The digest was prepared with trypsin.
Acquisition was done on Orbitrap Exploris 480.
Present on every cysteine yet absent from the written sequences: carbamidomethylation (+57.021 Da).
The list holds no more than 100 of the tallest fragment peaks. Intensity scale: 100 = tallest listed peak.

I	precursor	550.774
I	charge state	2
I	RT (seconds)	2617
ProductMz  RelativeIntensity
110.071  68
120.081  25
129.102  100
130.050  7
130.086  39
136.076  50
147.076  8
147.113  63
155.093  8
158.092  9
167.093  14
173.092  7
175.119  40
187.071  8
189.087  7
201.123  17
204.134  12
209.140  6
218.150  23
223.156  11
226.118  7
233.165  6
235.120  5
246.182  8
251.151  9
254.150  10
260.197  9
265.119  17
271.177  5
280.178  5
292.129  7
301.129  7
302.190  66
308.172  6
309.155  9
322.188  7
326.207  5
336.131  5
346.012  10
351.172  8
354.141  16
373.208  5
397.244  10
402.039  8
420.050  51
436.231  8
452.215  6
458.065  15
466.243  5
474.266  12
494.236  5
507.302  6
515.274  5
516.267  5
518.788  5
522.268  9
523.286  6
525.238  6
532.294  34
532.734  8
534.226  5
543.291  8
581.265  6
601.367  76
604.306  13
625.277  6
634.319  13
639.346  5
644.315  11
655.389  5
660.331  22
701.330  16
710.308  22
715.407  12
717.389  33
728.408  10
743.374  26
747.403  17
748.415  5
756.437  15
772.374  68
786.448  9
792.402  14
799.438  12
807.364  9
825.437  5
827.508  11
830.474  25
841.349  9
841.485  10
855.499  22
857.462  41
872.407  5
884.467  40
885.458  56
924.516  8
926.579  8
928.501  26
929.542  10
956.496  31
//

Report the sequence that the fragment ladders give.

Neutral mass 1099.533 Da (precursor m/z 550.774, 2+).

The y-ion series, read from the C-terminus, with a start of 19.018 (water plus a proton):
y1 147.113: +128.095 = K
y2 260.197: +113.084 = L/I
y ion 634.319: +374.122 = a gap that this step does not resolve
y ion 747.403: +113.084 = L/I
y ion 884.467: +137.064 = H
From the final y ion to the whole peptide (MH+): 216.07 = a gap (could be D + T, or E + S, in either order)

Reading the b ions from the N-terminus, with a proton (1.007) as the start:
b ion 354.141: +353.134 = a gap that this step does not resolve
b ion 581.265: +227.124 = a gap (could be A + R, or L/I + N, or Q + V, in either order)
b ion 710.308: +129.043 = E
b ion 841.349: +131.041 = M
(MH+ - H2O) less the final b ion: 241.18 = a gap (could be K + L/I, in either order)

b 581.265 plus y 634.319 differs from the neutral mass plus two protons by 114.04 = N

Putting the steps together: [216.07 Da]HLNEMLK. This is not a full sequence. Leu and Ile weigh the same, so both are written L.

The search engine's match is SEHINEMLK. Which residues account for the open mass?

SE accounts for the 216.07 gap (calc. 216.075).
Peptide mass: 1099.533 Da (calculated).

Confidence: almost certain
Explained peaks:
- 110.071: imm(H)
- 129.102: y1-H2O+
- 130.086: y1-NH3+
- 147.113: y1+
- 189.087: a2+
- 260.197: y2+
- 309.155: y5-NH3++
- 336.131: b3-H2O+
- 354.141: b3+
- 581.265: b5+
- 634.319: y5+
- 710.308: b6+
- 747.403: y6+
- 841.349: b7+
- 884.467: y7+